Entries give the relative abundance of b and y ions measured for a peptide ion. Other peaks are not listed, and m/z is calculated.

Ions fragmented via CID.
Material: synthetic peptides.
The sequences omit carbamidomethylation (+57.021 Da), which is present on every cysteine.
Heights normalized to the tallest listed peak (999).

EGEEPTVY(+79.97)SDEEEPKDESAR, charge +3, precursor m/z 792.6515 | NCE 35
401.7063:20 = y7 2+
445.1565:40 = b4
462.2307:20 = y4
530.7489:20 = y9 2+
577.2576:10 = y5
595.2702:40 = y10 2+
643.2570:10 = b6
652.7837:20 = y11 2+
696.2997:110 = y12 2+
705.3526:10 = y6
742.3254:20 = b7
802.4053:20 = y7
817.8145:529 = y13 2+
867.3488:170 = y14 2+
917.8726:90 = y15 2+
931.4479:10 = y8
957.8619:140 = b16 2+
966.3989:999 = y16 2+
1022.3832:40 = b17 2+
1030.9203:50 = y17 2+

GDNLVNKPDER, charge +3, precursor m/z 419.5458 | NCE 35
173.0557:40 = b2
175.1190:10 = y1
258.6243:50 = y4 2+
287.0986:40 = b3
304.1616:120 = y2
322.6718:50 = y5 2+
371.1981:30 = b7 2+
379.6932:440 = y6 2+
400.1827:190 = b4
429.2274:999 = y7 2+
485.7694:160 = y8 2+
499.2511:50 = b5
516.2413:140 = y4
542.7909:300 = y9 2+
644.3362:10 = y5

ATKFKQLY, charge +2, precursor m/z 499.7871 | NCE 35
173.0921:149 = b2
182.0812:255 = y1
276.1630:42 = y4 2+
288.6788:42 = b5 2+
295.1652:213 = y2
301.1870:106 = b3
352.7081:21 = b6 2+
409.2502:872 = b7 2+
413.7447:999 = y6 2+
423.2238:85 = y3
448.2554:298 = b4
464.2686:404 = y7 2+
551.3188:191 = y4
576.3504:170 = b5
698.3872:659 = y5
704.4090:213 = b6
817.4930:298 = b7
826.4822:255 = y6

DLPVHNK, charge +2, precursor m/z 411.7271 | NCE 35
147.1128:150 = y1
229.1183:180 = b2
261.1557:350 = y2
281.6528:70 = b5 2+
297.6715:819 = y5 2+
326.1711:40 = b3
338.6743:60 = b6 2+
354.2136:220 = y6 2+
398.2146:90 = y3
425.2395:80 = b4
497.2831:40 = y4
562.2984:999 = b5
594.3358:819 = y5
676.3413:340 = b6

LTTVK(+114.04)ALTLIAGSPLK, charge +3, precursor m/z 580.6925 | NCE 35
215.1390:40 = b2
260.1969:10 = y2
329.2001:10 = b5 2+
343.2158:50 = y7 2+
357.2496:80 = y3
399.7578:40 = y8 2+
415.2551:40 = b4
421.2607:30 = b7 2+
444.2816:190 = y4
450.2816:50 = y9 2+
471.7846:40 = b8 2+
501.3031:999 = y5
506.8237:20 = y10 2+
528.3266:230 = b9 2+
542.3422:40 = y11 2+
572.3402:470 = y6
584.8687:40 = b10 2+
620.3872:450 = b11 2+
648.8979:100 = b12 2+
657.3930:70 = b5
663.4112:30 = y12 2+
685.4243:280 = y7
692.4139:60 = b13 2+
712.9454:30 = y13 2+
728.4301:80 = b6
740.9403:30 = b14 2+
763.4692:130 = y14 2+
797.4824:120 = b15 2+
798.5084:50 = y8
813.9931:20 = y15 2+
841.5142:60 = b7
899.5560:40 = y9
942.5618:40 = b8
1055.6459:60 = b9

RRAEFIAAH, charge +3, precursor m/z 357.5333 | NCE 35
156.0768:190 = y1
157.1084:20 = b2 2+
227.1139:10 = y2
257.1483:60 = b4 2+
279.6554:20 = y5 2+
298.1510:30 = y3
330.6824:20 = b5 2+
387.2245:50 = b6 2+
411.2350:20 = y4
422.7430:420 = b7 2+
457.7458:20 = y8 2+
458.2616:999 = b8 2+
558.3035:10 = y5

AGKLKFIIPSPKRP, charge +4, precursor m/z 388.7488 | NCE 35
129.0659:110 = b2
185.6261:20 = b4 2+
249.6736:180 = b5 2+
257.1608:50 = b3
272.1717:30 = y2
292.6794:30 = y5 2+
323.2078:220 = b6 2+
323.5479:110 = b9 3+
341.2057:390 = y6 2+
352.2184:569 = y9 3+
370.2449:250 = b4
379.7498:320 = b7 2+
397.7478:629 = y7 2+
400.2667:60 = y3
427.6078:160 = b12 3+
432.6115:90 = y11 3+
436.2918:130 = b8 2+
454.2898:270 = y8 2+
475.3098:220 = y12 3+
479.6415:30 = b13 3+
484.8182:40 = b9 2+
494.3169:999 = y13 3+
497.3195:160 = y4
498.3398:330 = b5
527.8240:210 = y9 2+
528.3342:180 = b10 2+
584.3515:40 = y5
591.8715:30 = y10 2+
645.4083:20 = b6
648.4135:30 = y11 2+
681.4042:200 = y6
758.4923:20 = b7
871.5764:10 = b8

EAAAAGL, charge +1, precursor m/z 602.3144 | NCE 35
189.1234:20 = y2
201.0870:40 = b2
260.1605:60 = y3
272.1241:170 = b3
331.1976:160 = y4
343.1612:290 = b4
402.2347:190 = y5
414.1983:999 = b5
471.2198:470 = b6
473.2718:30 = y6